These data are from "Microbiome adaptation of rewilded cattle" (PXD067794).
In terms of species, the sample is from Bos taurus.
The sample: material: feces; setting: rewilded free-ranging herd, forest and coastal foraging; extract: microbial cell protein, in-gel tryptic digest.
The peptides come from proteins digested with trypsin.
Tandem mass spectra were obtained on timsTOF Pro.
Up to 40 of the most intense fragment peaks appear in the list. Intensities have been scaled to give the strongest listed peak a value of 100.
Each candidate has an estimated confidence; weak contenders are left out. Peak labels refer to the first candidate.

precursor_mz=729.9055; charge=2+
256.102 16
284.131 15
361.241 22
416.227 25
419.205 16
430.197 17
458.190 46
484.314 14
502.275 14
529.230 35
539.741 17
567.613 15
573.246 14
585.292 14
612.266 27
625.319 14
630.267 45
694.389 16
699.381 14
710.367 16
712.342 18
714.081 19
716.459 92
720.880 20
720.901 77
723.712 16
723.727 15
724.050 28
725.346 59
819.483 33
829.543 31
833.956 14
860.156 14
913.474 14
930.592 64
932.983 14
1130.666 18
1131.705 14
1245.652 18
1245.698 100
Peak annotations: 361.241: y3, 716.459: y6, 829.543: y7, 930.592: y8, 1130.666: y10, 1245.698: y11, 458.190: b4, 529.230: b5, 612.266: b6-H2O, 725.346: b7-H2O, 430.197: a4, 720.901: parent-H2O 2+
Candidate: [+57.0215]-GVDEATIIEILTK [likely, 75%]
Observed mass: 1457.796 Da